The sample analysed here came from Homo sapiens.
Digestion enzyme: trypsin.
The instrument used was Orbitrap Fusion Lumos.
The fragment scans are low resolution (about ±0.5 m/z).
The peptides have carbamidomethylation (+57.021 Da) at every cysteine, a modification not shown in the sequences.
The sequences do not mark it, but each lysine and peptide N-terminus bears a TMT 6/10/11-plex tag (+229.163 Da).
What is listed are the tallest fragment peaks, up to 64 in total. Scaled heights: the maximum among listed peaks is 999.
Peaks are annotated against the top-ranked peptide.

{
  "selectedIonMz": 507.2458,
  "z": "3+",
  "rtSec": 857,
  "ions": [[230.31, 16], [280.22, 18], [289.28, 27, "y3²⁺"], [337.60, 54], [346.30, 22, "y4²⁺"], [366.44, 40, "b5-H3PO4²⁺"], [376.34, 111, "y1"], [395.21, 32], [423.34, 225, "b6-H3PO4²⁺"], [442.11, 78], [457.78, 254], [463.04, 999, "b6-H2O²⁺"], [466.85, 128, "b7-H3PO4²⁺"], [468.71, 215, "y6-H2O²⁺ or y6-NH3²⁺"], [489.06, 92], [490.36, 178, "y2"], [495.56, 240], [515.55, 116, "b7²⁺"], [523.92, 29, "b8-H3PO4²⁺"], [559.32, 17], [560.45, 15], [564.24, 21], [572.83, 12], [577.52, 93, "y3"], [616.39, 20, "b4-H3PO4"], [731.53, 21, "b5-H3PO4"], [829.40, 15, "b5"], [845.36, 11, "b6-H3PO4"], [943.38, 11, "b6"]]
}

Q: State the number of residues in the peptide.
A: Residue count: 9.

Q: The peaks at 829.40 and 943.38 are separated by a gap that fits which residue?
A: Spacing 113.98 -> asparagine (N), residue mass 114.04.

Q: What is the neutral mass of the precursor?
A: That works out to 1518.716 Da: (m/z − 1.00728) × 3.

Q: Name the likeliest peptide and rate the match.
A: AVS(+79.97)M(+15.99)DNSNK
Assignment confidence: 99%